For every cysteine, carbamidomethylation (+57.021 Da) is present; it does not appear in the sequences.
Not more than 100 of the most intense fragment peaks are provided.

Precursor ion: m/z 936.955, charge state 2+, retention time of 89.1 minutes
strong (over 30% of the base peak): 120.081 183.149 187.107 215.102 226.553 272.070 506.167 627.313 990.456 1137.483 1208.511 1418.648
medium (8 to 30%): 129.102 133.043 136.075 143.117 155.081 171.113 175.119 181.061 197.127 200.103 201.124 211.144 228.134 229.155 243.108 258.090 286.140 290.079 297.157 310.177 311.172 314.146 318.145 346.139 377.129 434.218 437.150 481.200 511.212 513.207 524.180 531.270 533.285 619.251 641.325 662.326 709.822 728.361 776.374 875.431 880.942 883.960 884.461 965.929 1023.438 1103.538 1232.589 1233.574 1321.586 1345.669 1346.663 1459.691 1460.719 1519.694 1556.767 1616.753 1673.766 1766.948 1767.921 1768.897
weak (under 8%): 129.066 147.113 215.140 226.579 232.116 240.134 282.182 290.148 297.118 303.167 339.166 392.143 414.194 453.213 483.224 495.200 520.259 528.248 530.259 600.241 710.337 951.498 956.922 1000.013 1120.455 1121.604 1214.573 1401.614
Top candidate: DVAQNLEIDFTPGYYK (secure)
Explained intensity: 30%
Bond coverage: 13 of 15
From protein: Transcriptional regulator (Ferpe_2047, H9UF01)
Residues: 145-160
Protein's organism: Fervidobacterium pennivorans
Precursor neutral mass: 1871.895 Da
Residues whose order the peaks leave open: D1-V2, G13-Y14
Marked peaks: 120.081 (immonium F), 129.102 (y_1-H2O), 136.075 (immonium Y), 147.113 (y_1), 187.107 (a_2), 215.102 (b_2), 286.140 (b_3), 310.177 (y_2), 314.146 (int(AQN)), 318.145 (int(PGY)), 414.194 (b_4), 511.212 (b_5-NH3), 528.248 (b_5), 530.259 (y_4), 627.313 (y_5), 641.325 (b_6), 728.361 (y_6), 875.431 (y_7), 990.456 (y_8), 1103.538 (y_9), 1214.573 (y_10-H2O), 1232.589 (y_10), 1345.669 (y_11), 1346.663 (y_11 iso1)

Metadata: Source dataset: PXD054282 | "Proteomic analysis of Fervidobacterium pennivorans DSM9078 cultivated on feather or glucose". The sample analysed here came from Fervidobacterium pennivorans DSM 9078. Recorded for this sample: strain: DSM 9078; genome: CP003260. The protease here was trypsin. Acquisition instrument: Orbitrap Exploris 480.